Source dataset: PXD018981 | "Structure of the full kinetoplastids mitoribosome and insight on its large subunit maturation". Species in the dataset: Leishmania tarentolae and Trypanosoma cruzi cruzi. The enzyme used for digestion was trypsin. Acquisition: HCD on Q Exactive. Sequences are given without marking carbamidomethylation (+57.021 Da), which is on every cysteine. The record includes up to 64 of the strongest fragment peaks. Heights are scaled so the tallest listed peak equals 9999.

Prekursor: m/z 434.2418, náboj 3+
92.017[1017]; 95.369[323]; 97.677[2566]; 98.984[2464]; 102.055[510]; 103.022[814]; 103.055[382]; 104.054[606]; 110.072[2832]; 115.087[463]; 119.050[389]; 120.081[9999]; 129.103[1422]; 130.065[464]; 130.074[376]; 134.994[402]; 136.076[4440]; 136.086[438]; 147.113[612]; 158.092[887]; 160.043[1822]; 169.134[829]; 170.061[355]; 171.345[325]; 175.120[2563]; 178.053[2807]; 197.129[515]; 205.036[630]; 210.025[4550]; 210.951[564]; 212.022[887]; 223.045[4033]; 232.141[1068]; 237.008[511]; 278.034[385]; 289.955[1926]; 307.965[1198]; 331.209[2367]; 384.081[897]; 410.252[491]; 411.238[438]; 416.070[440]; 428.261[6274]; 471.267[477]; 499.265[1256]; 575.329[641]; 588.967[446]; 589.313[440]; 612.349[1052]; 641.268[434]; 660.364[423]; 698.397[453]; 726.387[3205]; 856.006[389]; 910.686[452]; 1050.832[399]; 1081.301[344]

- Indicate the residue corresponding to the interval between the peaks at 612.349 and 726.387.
  A residue mass of 114.043, that of asparagine (N), matches the observed gap of 114.038.

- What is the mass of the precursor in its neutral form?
  Mass (neutral) 1299.704 Da, computed as (m/z − 1.00728) × 3.

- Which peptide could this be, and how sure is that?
  AARAELNFPVGR
Assignment confidence: firm, 99%

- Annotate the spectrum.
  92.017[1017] [unassigned]; 95.369[323] [unassigned]; 97.677[2566] [unassigned]; 98.984[2464] [unassigned]; 102.055[510] [Imm-E]; 103.022[814] [unassigned]; 103.055[382] [unassigned]; 104.054[606] [unassigned]; 110.072[2832] [unassigned]; 115.087[463] [a2+]; 119.050[389] [unassigned]; 120.081[9999] [Imm-F]; 129.103[1422] [unassigned]; 130.065[464] [unassigned]; 130.074[376] [unassigned]; 134.994[402] [unassigned]; 136.076[4440] [unassigned]; 136.086[438] [unassigned]; 147.113[612] [unassigned]; 158.092[887] [y1-NH3+]; 160.043[1822] [unassigned]; 169.134[829] [unassigned]; 170.061[355] [unassigned]; 171.345[325] [unassigned]; 175.120[2563] [y1+]; 178.053[2807] [unassigned]; 197.129[515] [unassigned]; 205.036[630] [unassigned]; 210.025[4550] [unassigned]; 210.951[564] [unassigned]; 212.022[887] [unassigned]; 223.045[4033] [unassigned]; 232.141[1068] [y2+]; 237.008[511] [unassigned]; 278.034[385] [unassigned]; 289.955[1926] [unassigned]; 307.965[1198] [unassigned]; 331.209[2367] [y3+]; 384.081[897] [unassigned]; 410.252[491] [y4-H2O+]; 411.238[438] [y4-NH3+]; 416.070[440] [unassigned]; 428.261[6274] [y4+]; 471.267[477] [a5+]; 499.265[1256] [b5+]; 575.329[641] [y5+]; 588.967[446] [unassigned]; 589.313[440] [unassigned]; 612.349[1052] [b6+]; 641.268[434] [unassigned]; 660.364[423] [unassigned]; 698.397[453] [a7+]; 726.387[3205] [b7+]; 856.006[389] [unassigned]; 910.686[452] [unassigned]; 1050.832[399] [unassigned]; 1081.301[344] [unassigned]

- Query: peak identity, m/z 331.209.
  The peak at m/z 331.209 is the ion y3+, which here means the last 3 residues (VGR), charge 1+.